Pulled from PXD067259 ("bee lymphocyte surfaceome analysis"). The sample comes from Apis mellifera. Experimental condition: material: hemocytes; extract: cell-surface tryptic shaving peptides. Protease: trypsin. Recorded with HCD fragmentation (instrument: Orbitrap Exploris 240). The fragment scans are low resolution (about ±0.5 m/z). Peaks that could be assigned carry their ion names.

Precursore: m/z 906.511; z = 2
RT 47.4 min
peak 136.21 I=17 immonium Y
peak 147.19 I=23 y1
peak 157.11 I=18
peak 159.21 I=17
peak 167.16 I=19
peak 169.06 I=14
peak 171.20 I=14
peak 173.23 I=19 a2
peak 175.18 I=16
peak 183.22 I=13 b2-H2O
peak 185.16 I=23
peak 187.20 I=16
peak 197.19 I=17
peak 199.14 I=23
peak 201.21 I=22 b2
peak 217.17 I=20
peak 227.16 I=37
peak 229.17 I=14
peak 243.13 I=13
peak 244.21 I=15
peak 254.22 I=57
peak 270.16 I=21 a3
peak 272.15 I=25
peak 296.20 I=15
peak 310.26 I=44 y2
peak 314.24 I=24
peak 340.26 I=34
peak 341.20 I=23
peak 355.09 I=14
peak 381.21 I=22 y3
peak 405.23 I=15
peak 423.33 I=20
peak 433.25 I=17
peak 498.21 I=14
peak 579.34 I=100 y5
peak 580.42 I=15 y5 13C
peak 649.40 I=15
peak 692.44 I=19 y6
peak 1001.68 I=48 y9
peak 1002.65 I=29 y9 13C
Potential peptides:
- ISPSSPELPVLIPTAYK [90%]
Modifications: none
Molecular formula: C85H138N18O25
Theoretical neutral mass: 1811.0081 Da
Share of listed intensity explained: 42%
Bonds covered: 7 of 16
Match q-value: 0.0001
Species: Apis mellifera
Residues whose order the peaks leave open: I1-S2, P3-L8, P9-L11, P13-T14